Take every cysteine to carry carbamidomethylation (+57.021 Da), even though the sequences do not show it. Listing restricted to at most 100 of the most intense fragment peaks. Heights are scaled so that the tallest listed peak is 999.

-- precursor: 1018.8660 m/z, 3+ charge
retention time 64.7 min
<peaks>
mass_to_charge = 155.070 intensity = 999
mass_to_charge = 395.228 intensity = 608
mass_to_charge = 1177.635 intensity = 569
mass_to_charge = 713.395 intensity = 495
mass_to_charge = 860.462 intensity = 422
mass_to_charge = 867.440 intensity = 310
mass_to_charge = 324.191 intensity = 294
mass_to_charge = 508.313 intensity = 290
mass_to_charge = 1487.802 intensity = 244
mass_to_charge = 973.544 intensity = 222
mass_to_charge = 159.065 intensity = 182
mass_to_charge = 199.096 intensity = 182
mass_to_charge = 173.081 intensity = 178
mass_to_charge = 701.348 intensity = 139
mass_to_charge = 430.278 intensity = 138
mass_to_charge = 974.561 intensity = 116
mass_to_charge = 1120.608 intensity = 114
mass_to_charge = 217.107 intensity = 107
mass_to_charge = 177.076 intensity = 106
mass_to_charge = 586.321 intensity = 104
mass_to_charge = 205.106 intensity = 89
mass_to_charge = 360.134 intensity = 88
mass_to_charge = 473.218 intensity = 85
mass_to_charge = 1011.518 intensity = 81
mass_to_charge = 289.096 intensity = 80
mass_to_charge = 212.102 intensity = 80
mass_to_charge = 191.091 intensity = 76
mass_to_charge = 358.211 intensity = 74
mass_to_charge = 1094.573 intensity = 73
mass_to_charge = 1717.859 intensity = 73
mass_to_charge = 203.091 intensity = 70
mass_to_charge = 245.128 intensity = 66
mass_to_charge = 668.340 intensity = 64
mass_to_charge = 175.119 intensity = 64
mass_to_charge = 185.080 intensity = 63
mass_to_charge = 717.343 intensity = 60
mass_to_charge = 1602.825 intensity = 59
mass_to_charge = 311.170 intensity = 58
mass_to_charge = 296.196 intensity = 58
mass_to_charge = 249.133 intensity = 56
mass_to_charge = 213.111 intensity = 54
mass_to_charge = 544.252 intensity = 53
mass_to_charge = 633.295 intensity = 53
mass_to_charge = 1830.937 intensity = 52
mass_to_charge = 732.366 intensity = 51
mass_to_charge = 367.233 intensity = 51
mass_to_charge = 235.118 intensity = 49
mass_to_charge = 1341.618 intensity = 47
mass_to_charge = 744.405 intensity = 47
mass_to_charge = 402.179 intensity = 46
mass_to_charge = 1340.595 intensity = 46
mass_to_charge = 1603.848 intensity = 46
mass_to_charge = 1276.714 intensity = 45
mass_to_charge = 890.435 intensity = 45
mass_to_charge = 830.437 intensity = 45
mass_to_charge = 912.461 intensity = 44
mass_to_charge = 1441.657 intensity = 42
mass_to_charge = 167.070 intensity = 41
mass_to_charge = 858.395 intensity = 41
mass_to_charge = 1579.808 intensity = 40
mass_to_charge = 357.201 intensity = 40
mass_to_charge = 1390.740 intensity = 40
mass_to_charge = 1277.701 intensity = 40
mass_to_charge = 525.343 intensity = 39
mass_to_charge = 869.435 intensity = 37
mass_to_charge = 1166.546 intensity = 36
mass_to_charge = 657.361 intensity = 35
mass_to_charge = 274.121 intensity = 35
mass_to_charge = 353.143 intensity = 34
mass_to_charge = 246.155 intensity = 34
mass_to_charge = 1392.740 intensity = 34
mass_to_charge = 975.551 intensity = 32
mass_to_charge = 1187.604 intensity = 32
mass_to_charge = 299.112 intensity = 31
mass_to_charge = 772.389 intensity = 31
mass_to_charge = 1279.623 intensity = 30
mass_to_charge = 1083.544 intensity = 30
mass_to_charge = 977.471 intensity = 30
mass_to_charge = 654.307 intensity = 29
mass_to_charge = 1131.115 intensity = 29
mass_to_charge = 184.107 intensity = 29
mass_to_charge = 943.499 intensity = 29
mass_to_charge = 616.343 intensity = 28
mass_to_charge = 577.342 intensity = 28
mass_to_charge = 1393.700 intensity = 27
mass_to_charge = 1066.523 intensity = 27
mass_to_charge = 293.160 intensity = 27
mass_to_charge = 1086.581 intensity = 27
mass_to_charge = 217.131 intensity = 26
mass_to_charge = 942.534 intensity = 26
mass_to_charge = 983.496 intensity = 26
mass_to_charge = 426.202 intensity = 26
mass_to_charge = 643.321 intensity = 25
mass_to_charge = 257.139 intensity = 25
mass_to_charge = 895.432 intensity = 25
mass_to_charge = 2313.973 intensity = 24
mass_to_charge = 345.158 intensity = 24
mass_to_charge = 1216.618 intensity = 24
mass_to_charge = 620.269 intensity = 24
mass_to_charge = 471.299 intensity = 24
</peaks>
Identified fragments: y(1) +R (175.119), y(2) +A (246.155), y(4) +AI (430.278), y(6) +AD (616.343), y(7) +P (713.395), y(7)++ (357.201), y(8) +F (860.462), y(9) +L (973.544), y(10) +F (1120.608), y(11) +G (1177.635), y(12) +V (1276.714), y(13) +N (1390.740), y(14) +P (1487.802), y(14)++ (744.405), y(15) +D (1602.825), y(16) +D (1717.859), y(17) +L (1830.937), y(20)++ +PFL (1094.573), b(3) +(pyro)-QVI (324.191), b(4) +A (395.228), b(5) +L (508.313), b(6) +C (668.340), b(8) +QA (867.440), a(3) (296.196), a(4) (367.233), PN-CO internal (184.107), PN internal (212.102), PF internal (245.128), LC internal (274.121), CQ internal (289.096), PNV internal (311.170), ALC internal (345.158), PFL internal (358.211), CQA internal (360.134), LCQ internal (402.179), PFLL internal (471.299), ALCQ internal (473.218), PFLLD internal (586.321), PFLLDD internal (701.348)
Best hit: (pyro)-QVIALCQAPFLLDDPNVGFLFPADAIAR
Confidence: very strong, 99%
Mods: cyclisation to pyroglutamate on the N-terminus; Elemental formula: C142H216N34O39S; Calculated mass: 3053.5685 Da; Precursor error: +2.5 ppm; Explained intensity: 57%; Bonds covered: 20 of 27; Residues whose order the peaks leave open: Q1-I3, Q7-A8, P9-L11, A23-D24, A25-I26

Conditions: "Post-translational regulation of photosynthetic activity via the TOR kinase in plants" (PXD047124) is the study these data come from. The material is from Nicotiana benthamiana. Sample conditions: material: leaf; treatment: biotin labelling; extract: streptavidin enrichment of biotinylated proteins. Digestion: trypsin. MS2 spectra: HCD, acquired on Q Exactive.